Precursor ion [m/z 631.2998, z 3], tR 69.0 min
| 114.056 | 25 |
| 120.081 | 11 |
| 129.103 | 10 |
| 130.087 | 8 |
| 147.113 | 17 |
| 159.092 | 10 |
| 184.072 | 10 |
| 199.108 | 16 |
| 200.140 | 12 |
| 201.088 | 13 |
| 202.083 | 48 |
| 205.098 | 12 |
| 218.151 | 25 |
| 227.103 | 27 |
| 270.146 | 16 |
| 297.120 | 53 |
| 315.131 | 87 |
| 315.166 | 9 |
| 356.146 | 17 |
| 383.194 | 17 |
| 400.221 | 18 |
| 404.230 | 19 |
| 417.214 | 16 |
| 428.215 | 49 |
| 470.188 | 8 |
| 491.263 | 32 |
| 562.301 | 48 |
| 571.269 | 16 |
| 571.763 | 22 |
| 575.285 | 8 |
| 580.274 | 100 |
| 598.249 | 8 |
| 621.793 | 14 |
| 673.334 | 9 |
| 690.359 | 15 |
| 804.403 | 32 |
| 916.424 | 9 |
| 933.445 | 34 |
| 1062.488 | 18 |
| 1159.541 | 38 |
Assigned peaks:
147.113,y1
218.151,y2
404.230,y3
491.263,y4
562.301,y5
690.359,y6
804.403,y7
933.445,y8
1062.488,y9
1159.541,y10
580.274,y10++
114.056,b1
201.088,b2
315.131,b3
428.215,b4
575.285,b5
129.103,y1-H2O
130.087,y1-NH3
200.140,y2-H2O
673.334,y6-NH3
916.424,y8-NH3
571.269,y10-H2O++
571.763,y10-NH3++
621.793,y11-H2O++
297.120,b3-H2O
400.221,a4
184.072,internal-SN-H2O
199.108,internal-TP
202.083,internal-SN
205.098,internal-FG
227.103,internal-PE
315.166,internal-SNI
356.146,internal-PEE
470.188,internal-PEEN
598.249,internal-PEENQ
120.081,F immonium
159.092,W immonium
Proposed peptide: [Acetyl]-ASNIFGTPEENQASWAK
Estimated probability: 99%
Elemental formula: C83H122N22O29; Precursor error: +1.5 ppm; Intensity explained: 95%; Cleavages seen: 15 of 16; Protein: Jupiter microtubule associated homolog 1 (JPT1, Q9UK76); Protein positions: 48-64; Stretches of unproven order: G6-T7

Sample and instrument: The analysed material came from Homo sapiens. Which fragmentation method? HCD.